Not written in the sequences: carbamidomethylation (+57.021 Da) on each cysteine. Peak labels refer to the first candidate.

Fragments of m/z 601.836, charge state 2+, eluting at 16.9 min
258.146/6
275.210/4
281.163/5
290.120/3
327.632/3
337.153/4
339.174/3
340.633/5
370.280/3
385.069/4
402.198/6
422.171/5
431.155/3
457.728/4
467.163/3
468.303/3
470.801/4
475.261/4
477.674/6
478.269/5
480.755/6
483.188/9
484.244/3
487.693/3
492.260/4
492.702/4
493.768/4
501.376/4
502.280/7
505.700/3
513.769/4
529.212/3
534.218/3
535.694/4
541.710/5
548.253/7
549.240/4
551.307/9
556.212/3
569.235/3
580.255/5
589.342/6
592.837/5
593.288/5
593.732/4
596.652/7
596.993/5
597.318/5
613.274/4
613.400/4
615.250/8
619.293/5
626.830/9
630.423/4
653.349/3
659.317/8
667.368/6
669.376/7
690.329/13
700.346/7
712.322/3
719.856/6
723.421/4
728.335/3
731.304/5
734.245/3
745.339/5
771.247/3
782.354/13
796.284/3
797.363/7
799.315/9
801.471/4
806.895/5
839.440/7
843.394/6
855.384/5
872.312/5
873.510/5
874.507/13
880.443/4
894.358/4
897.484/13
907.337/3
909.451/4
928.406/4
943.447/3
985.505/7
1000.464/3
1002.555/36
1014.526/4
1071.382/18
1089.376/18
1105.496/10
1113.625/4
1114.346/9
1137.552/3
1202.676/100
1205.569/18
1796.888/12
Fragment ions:
275.210 y(2) +KK
501.376 y(4) +IL
630.423 y(5) +E
873.510 y(7) +NE
1002.555 y(8) +E
613.400 y(5)-NH3
592.837 precursor-H2O²⁺
1202.676 precursor
Assignment: TVENEEILKK
Confidence in the match: good, 90%
Next best: none found
Mods: none
Monoisotopic mass: 1201.6554 Da
Matched intensity: 23%
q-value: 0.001
Protein match: Alpha-2-macroglobulin domain protein (Fjoh_0415, A5FMW7)
Taxon: Flavobacterium johnsoniae

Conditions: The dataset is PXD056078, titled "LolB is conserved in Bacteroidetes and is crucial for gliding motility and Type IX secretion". The sample under study is from Flavobacterium johnsoniae. Protein digestion was performed with trypsin. The mass spectrometer used for acquisition was timsTOF Pro.